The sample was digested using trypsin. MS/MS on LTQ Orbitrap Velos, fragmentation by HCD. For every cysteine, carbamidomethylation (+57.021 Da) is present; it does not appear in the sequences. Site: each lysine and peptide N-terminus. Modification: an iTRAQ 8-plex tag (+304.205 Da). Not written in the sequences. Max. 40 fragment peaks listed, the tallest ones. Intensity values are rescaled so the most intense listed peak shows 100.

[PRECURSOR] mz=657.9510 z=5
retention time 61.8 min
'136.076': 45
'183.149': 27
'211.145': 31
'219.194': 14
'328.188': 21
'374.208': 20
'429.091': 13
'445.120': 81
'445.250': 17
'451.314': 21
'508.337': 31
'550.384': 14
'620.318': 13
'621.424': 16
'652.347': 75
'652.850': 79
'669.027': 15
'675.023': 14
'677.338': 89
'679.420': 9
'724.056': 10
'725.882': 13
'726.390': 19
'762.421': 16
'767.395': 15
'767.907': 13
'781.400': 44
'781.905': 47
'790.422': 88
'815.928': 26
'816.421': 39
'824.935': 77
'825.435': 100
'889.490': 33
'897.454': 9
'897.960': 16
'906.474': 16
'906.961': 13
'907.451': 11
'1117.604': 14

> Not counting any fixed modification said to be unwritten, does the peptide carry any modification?
No.

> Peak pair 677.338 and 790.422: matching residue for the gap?
The observed gap, 113.084, agrees with the residue mass of leucine or isoleucine (L/I), 113.084.

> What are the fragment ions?
136.076 (immonium Y) | 183.149 (int. PL-CO) | 211.145 (int. PL) | 328.188 (int. VLD) | 374.208 (int. PLY) | 451.314 (y1+) | 550.384 (y2+) | 620.318 (b3+) | 652.347 (y8++) | 652.850 (y8++ 13C) | 677.338 (b4+) | 679.420 (y3+) | 725.882 (y9++) | 726.390 (y9++ 13C) | 762.421 (a5+) | 767.395 (y10-H2O++) | 767.907 (y10-H2O++ 13C) | 790.422 (b5+) | 815.928 (y11-H2O++) | 816.421 (y11-NH3++) | 824.935 (y11++) | 825.435 (y11++ 13C) | 889.490 (b6+) | 897.454 (y12-H2O++) | 897.960 (y12-NH3++) | 906.474 (y12++) | 906.961 (y12++ 13C) | 907.451 (y12++ 13C2) | 1117.604 (b8+)

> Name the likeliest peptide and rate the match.
AEDGIVLDFPLYPTFPQDFHEVK (0.99)

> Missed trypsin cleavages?
None were missed.

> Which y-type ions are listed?
y1, y2, y3, y8, y9, y11 and y12.